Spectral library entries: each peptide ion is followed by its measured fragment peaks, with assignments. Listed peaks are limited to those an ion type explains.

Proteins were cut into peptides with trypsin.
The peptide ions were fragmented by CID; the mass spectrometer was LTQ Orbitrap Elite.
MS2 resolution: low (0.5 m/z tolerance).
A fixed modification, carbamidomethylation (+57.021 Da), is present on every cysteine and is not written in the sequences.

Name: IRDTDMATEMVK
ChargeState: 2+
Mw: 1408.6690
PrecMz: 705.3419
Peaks
Ion at 246.1, int. 1033 <y2>
Ion at 253.1, int. 925 <b2-NH3>
Ion at 377.1, int. 1658 <y3>
Ion at 385.2, int. 882 <b3>
Ion at 443.5, int. 798 <b8-H2O++>
Ion at 453.0, int. 759 <b8++>
Ion at 488.2, int. 795 <y4-H2O>
Ion at 601.2, int. 10000 <b5>
Ion at 602.2, int. 3403 <b5 13C>
Ion at 607.3, int. 1373 <y5>
Ion at 732.4, int. 1285 <b6>
Ion at 803.3, int. 2820 <b7>
Ion at 804.4, int. 1110 <b7 13C>
Ion at 809.4, int. 6621 <y7>
Ion at 810.4, int. 2605 <y7 13C>
Ion at 886.4, int. 974 <b8-H2O>
Ion at 904.4, int. 1246 <b8>
Ion at 1025.4, int. 1023 <y9>
Ion at 1033.4, int. 8062 <b9>
Ion at 1034.4, int. 4666 <b9 13C>
Ion at 1140.5, int. 1686 <y10>
Ion at 1141.5, int. 912 <y10 13C>
Ion at 1164.5, int. 6484 <b10>
Ion at 1165.5, int. 3628 <b10 13C>
Ion at 1235.6, int. 1312 <a11>
Ion at 1263.5, int. 4236 <b11>
Ion at 1264.6, int. 2969 <b11 13C>
Confidence: 99%